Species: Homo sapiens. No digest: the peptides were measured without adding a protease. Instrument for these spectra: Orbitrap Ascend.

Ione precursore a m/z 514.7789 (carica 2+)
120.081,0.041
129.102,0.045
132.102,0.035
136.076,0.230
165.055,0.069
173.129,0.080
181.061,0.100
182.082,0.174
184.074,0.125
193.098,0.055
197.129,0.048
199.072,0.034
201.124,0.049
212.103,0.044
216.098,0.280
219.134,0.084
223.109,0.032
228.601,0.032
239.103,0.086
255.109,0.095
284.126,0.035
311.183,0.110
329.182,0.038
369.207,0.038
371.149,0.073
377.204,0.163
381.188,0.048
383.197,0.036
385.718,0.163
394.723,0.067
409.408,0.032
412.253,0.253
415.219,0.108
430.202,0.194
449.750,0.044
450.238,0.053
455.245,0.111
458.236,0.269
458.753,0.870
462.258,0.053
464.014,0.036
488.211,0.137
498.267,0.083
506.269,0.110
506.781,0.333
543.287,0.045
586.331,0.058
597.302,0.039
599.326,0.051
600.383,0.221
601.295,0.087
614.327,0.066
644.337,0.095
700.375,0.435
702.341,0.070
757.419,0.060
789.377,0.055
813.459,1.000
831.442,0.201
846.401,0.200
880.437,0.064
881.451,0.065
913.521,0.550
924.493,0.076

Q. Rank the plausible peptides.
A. SQLNRPNSL
Match confidence: confident

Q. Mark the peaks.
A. [(813.459, "y(7)+"), (700.375, "y(6)+"), (216.098, "b(2)+"), (506.269, "precursor-NH3++"), (219.134, "y(2)+"), (924.493, "y(8)-NH3+"), (586.331, "y(5)+"), (462.258, "y(8)-H2O++"), (599.326, "b(5)+"), (201.124, "y(2)-H2O+"), (329.182, "b(3)+"), (132.102, "y(1)+"), (199.072, "b(2)-NH3+")]
Probable co-eluting peptide: RTDDITSGY, 2+, precursor 514.24. Ions: y(1)+ 182.082, y(2)+ 239.103, b(4)+ 488.211, b(5)+ 601.295, b(6)+ 702.341, b(7)+ 789.377, b(8)+ 846.401